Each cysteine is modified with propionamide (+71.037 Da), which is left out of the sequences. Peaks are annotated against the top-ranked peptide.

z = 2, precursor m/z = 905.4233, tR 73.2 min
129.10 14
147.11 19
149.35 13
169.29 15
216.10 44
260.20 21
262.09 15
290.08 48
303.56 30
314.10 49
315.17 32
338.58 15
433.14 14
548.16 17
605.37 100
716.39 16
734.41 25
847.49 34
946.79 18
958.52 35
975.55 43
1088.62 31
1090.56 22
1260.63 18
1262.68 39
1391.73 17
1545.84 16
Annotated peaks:
- y1 +K, 147.11
- y2 +I, 260.20
- y5 +PTF, 605.37
- y6 +E, 734.41
- y7 +L, 847.49
- y8 +Q, 975.55
- y10 +CI, 1262.68
- y11 +E, 1391.73
- b2 +DC, 290.08
- b4 +EE, 548.16
- y1-H2O, 129.10
- y6-H2O, 716.39
- y8-NH3, 958.52
- a2, 262.09
- internal-CEE, 433.14
Ranked matches:
- DCEECIQLEPTFIK (0.99)
Theoretical neutral mass: 1808.8325 Da
Error: -0.2 ppm
Intensity explained: 60%
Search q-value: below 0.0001
Order taken from the database: D1-C2, C5-I6, P10-F12

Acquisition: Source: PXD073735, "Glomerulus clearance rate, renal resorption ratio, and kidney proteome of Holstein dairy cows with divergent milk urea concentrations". Source species: Bos taurus. Recorded for this sample: strain: German Holstein; material: kidney cortex and medulla; medium: total mixed ration, 15% crude protein. Proteins were subjected to digestion with trypsin. These spectra were measured on Q Exactive HF.